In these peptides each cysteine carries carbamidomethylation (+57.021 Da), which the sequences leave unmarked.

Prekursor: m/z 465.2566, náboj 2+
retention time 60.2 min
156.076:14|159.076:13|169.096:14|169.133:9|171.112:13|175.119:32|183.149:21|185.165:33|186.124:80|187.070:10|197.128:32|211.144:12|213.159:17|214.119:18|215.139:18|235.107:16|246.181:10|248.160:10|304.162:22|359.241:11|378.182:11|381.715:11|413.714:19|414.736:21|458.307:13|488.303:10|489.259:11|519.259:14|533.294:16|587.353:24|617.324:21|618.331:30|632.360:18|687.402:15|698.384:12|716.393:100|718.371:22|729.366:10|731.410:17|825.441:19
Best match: NVEEVLAR
Assignment confidence: 99%
Mods: none
Elemental formula: C39H68N12O14
Intensity explained: 35%
Bonds covered: 5 of 7
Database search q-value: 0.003
Protein match: Glutamine--fructose-6-phosphate aminotransferase [isomerizing] (glmS, O66648)
Protein positions: 516-523
Species: Aquifex aeolicus
Measured neutral mass: 928.499 Da
Residues the ladder does not order: N1-V2, L6-A7
Peaks accounted for: 175.119 y1, 186.124 a2, 214.119 b2, 359.241 y3, 458.307 y4, 587.353 y5, 698.384 y6-H2O, 716.393 y6

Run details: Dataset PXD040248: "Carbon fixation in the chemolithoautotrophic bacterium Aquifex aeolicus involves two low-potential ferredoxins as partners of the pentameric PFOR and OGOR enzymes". The specimen is from Aquifex aeolicus. Digestion protease: trypsin. Precursors were fragmented using HCD; instrument: Q Exactive.